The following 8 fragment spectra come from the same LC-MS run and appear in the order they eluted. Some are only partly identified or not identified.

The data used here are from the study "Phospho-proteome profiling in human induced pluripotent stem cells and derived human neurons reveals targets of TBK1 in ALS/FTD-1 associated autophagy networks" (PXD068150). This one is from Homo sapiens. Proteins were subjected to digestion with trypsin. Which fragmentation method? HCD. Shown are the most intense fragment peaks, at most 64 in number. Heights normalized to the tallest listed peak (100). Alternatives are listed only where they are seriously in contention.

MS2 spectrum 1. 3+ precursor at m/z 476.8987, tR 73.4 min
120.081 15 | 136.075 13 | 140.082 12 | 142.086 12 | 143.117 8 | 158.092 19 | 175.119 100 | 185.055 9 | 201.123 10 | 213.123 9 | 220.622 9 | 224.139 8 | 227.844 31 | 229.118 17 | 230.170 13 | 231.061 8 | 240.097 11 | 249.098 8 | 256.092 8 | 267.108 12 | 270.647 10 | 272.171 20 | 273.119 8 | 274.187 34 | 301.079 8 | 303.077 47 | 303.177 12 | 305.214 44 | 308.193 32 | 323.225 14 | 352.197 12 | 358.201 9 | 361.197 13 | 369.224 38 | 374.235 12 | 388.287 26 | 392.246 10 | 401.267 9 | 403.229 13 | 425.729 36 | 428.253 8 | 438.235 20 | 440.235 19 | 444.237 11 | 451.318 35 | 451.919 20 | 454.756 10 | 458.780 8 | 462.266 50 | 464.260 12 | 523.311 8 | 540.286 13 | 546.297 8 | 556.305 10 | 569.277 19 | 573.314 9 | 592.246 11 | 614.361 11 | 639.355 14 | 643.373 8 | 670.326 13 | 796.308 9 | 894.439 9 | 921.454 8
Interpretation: [+304.2071]-SS[+79.9663]SLTEHQR [low]; [+304.2071]-SSS[+79.9663]LTEHQR [low]
The doubt is over which residue is modified.
Annotation, assuming the first: 158.092 [y1-NH3] | 175.119 [y1] | 220.622 [y3²⁺] | 303.177 [y2] | 305.214 [whole tag] | 392.246 [b1] | 440.235 [y3] | 444.237 [parent-H3PO4³⁺] | 569.277 [y4] | 670.326 [y5]

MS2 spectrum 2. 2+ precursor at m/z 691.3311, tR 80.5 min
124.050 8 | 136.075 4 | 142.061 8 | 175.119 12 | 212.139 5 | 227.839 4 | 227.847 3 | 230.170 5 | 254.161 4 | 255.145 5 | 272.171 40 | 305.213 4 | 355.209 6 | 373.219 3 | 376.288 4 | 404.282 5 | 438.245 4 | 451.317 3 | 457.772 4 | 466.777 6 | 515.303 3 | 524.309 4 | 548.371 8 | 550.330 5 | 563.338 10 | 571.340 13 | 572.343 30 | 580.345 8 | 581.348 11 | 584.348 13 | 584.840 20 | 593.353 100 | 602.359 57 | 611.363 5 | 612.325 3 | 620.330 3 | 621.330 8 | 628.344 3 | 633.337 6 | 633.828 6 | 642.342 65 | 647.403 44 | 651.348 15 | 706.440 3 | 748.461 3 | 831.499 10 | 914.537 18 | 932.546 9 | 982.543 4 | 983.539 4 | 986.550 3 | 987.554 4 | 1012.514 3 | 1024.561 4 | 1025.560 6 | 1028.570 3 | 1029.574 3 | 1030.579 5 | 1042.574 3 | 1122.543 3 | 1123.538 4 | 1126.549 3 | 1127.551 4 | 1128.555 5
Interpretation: [+304.2071]-VTSRT[+79.9663]T[+79.9663]PR [medium]; [+304.2071]-VTS[+79.9663]RTT[+79.9663]PR [very low]; [+304.2071]-VT[+79.9663]SRTT[+79.9663]PR [very low]
The doubt is over which residue is modified.
Annotation, assuming the first: 175.119 [y1] | 254.161 [y2-H2O] | 255.145 [y2-NH3] | 272.171 [y2] | 305.213 [whole tag] | 355.209 [y3-H3PO4] | 376.288 [a1] | 404.282 [b1] | 642.342 [parent-H3PO4²⁺] | 748.461 [b4] | 831.499 [b5-H3PO4] | 1012.514 [b6-H3PO4]

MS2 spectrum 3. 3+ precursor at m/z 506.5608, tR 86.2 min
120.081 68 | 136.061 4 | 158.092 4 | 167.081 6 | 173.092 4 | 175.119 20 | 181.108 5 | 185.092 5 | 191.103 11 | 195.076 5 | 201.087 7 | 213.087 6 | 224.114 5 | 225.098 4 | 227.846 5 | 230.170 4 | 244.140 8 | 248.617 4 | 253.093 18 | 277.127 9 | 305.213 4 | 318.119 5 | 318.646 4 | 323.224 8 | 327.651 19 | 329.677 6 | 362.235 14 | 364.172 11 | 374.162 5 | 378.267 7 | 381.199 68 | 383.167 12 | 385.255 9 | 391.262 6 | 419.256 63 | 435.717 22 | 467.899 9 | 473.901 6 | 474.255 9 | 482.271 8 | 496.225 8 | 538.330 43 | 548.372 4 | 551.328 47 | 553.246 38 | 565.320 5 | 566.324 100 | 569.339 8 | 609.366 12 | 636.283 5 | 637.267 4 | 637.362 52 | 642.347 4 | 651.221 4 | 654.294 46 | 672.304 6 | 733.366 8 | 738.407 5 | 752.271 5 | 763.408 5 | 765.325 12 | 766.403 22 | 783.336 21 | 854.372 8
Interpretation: [+304.2071]-GGFAETGDHS[+79.9663]R [high]
Annotation: 120.081 [imm(F)] | 158.092 [y1-NH3] | 173.092 [internal AE-CO] | 175.119 [y1] | 191.103 [y3-H3PO4²⁺] | 201.087 [internal AE] | 225.098 [internal DH-CO] | 244.140 [y2-H3PO4] | 248.617 [y4-H3PO4²⁺] | 253.093 [internal DH] | 277.127 [y5-H3PO4²⁺] | 305.213 [whole tag] | 318.119 [y8³⁺] | 327.651 [y6-H3PO4²⁺] | 362.235 [b1] | 381.199 [y3-H3PO4] | 391.262 [a2] | 419.256 [b2] | 473.901 [parent-H3PO4³⁺] | 496.225 [y4-H3PO4] | 538.330 [a3] | 553.246 [y5-H3PO4] | 566.324 [b3] | 609.366 [a4] | 637.362 [b4] | 651.221 [y5] | 654.294 [y6-H3PO4] | 738.407 [a5] | 752.271 [y6] | 766.403 [b5] | 783.336 [y7-H3PO4] | 854.372 [y8-H3PO4]

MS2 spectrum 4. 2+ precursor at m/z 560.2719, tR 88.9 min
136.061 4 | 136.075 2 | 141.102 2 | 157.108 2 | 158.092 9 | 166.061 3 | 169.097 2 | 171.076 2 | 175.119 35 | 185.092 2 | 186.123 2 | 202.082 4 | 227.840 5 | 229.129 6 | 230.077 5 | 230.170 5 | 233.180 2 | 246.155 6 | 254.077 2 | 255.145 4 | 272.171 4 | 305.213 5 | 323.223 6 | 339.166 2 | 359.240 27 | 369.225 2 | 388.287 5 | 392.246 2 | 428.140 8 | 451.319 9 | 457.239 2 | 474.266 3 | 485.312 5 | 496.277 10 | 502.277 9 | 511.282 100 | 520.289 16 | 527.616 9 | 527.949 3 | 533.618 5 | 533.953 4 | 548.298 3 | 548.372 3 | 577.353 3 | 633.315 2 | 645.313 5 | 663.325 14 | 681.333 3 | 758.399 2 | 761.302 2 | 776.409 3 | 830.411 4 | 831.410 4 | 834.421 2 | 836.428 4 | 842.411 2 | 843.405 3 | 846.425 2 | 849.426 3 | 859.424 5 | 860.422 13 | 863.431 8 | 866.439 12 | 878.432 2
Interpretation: [+304.2071]-SS[+79.9663]SDIAR [low]; [+304.2071]-SSS[+79.9663]DIAR [low]; [+304.2071]-SS[+79.9663]SDLAR [very low]
Annotation, assuming the first: 157.108 [y1-H2O] | 158.092 [y1-NH3] | 175.119 [y1] | 229.129 [y2-NH3] | 246.155 [y2] | 305.213 [whole tag] | 359.240 [y3] | 392.246 [b1] | 457.239 [y4-NH3] | 474.266 [y4] | 511.282 [parent-H3PO4²⁺] | 548.298 [b3-H3PO4] | 663.325 [b4-H3PO4] | 761.302 [b4] | 776.409 [b5-H3PO4]

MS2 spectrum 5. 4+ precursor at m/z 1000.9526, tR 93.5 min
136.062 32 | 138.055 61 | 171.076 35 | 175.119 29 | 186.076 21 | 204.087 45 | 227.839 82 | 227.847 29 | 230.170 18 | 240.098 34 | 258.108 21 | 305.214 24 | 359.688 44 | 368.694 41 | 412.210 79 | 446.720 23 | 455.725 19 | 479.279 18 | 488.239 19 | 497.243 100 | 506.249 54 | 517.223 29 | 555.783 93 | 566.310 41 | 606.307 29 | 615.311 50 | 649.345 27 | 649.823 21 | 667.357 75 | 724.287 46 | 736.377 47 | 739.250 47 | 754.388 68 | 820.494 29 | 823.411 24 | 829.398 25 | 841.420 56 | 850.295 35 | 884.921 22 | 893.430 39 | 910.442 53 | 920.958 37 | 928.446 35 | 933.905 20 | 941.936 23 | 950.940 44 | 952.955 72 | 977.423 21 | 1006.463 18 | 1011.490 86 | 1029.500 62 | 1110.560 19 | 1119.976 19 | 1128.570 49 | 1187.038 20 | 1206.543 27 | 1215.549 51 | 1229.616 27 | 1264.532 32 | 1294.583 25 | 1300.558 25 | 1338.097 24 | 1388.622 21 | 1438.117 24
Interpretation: [+304.2071]-SSSTSSSTVTSSAGSEQQNQSSSGSESTDK[+304.2071]GSS[+79.9663]R [low]; [+304.2071]-SSSTSSSTVTSSAGSEQQNQSSSGSESTDK[+304.2071]GS[+79.9663]SR [very low]; [+304.2071]-SSSTSSSTVTSSAGSEQQNQS[+79.9663]SSGSESTDK[+304.2071]GSSR [very low]
The doubt is over which residue is modified.
Annotation, assuming the first: 175.119 [y1] | 305.214 [whole tag] | 479.279 [b2] | 566.310 [b3] | 649.345 [b4-H2O] | 667.357 [b4] | 736.377 [b5-H2O] | 754.388 [b5] | 820.494 [y5-H3PO4] | 823.411 [b6-H2O] | 829.398 [y14-H3PO4²⁺] | 841.420 [b6] | 893.430 [y15-H3PO4²⁺] | 910.442 [b7-H2O] | 928.446 [b7] | 933.905 [y15-NH3²⁺] | 1011.490 [b8-H2O] | 1029.500 [b8] | 1110.560 [b9-H2O] | 1128.570 [b9] | 1229.616 [b10]

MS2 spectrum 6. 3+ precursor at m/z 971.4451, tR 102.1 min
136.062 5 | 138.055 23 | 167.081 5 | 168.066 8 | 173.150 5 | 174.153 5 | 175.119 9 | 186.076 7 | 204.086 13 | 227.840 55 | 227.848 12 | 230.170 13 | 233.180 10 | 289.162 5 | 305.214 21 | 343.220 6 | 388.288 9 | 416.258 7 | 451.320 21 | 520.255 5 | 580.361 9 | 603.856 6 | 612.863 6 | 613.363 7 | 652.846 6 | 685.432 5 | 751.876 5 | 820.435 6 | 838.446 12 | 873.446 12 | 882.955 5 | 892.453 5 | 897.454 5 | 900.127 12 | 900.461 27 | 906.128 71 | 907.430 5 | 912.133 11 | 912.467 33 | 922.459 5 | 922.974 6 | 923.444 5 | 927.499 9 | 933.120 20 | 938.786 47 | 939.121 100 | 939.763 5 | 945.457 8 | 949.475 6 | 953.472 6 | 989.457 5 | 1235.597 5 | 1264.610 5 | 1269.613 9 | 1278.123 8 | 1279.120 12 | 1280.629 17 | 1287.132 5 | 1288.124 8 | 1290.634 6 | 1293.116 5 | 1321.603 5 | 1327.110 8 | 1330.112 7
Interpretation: [+304.2071]-K[+304.2071]RS[+79.9663]EDES[+79.9663]ETEDEEEK[+304.2071] [fairly high]
Annotation: 305.214 [whole tag] | 451.320 [y1] | 580.361 [y2] | 603.856 [b5-H3PO4²⁺] | 652.846 [b5²⁺] | 751.876 [b7-H3PO4²⁺] | 820.435 [y4-H2O] | 838.446 [y4] | 938.786 [parent-H3PO4³⁺] | 939.121 [parent-H3PO4³⁺ isotope] | 953.472 [y5]

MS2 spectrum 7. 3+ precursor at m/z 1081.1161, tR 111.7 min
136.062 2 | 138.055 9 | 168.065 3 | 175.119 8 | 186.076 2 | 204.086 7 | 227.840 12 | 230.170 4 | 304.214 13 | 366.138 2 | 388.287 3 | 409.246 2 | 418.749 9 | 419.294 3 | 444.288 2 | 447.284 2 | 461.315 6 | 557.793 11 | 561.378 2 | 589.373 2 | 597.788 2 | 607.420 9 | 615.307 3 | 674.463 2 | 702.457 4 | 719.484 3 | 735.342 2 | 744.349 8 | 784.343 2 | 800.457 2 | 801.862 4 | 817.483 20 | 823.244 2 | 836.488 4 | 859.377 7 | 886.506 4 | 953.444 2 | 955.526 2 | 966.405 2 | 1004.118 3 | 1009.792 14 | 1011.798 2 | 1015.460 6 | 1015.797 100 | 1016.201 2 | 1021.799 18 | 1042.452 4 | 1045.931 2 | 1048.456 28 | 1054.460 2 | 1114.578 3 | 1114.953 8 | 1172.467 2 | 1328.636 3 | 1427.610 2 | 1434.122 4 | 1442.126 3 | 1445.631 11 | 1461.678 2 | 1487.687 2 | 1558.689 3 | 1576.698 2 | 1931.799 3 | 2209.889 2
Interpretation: [+304.2071]-RQIDS[+79.9663]S[+79.9663]EEDDDEEDYDNDK[+304.2071]R [high]
Annotation: 175.119 [y1] | 304.214 [y2²⁺] | 409.246 [b4²⁺] | 418.749 [y4²⁺] | 461.315 [b1] | 557.793 [y6²⁺] | 561.378 [a2] | 589.373 [b2] | 607.420 [y2] | 615.307 [y7²⁺] | 674.463 [a3] | 702.457 [b3] | 735.342 [y9-H2O²⁺] | 744.349 [y9²⁺] | 800.457 [b4-NH3] | 801.862 [y10²⁺] | 817.483 [b4] | 836.488 [y4] | 859.377 [y11²⁺] | 886.506 [b5-H3PO4] | 1045.931 [y14²⁺] | 1048.456 [parent-H3PO4³⁺] | 1114.578 [y6] | 1487.687 [y9]

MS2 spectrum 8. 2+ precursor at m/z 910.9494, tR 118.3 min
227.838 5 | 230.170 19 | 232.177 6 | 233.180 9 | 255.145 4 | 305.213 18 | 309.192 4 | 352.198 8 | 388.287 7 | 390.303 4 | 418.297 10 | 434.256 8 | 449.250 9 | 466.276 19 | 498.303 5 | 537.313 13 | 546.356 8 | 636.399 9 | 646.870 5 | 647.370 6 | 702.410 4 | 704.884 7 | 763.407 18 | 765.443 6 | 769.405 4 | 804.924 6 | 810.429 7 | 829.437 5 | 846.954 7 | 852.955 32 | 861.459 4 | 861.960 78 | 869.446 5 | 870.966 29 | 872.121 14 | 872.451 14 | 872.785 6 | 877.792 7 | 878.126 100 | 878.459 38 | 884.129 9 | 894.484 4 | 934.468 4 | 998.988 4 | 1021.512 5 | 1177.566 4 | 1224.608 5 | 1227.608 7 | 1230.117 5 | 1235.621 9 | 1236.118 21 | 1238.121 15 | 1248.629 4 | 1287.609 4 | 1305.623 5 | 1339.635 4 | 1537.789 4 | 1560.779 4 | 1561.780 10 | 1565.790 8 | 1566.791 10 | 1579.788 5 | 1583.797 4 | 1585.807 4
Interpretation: [+304.2071]-LQS[+79.9663]SQEPEAPPPR at M+1 [fairly high]
Annotation: 255.145 [y2-NH3] | 305.213 [whole tag] | 352.198 [y3-NH3] | 390.303 [a1] | 418.297 [b1] | 449.250 [y4-NH3] | 466.276 [y4] | 537.313 [y5] | 546.356 [b2] | 702.410 [b4-H3PO4] | 763.407 [y7] | 861.459 [parent-H3PO4²⁺] | 861.960 [parent-H3PO4²⁺ isotope]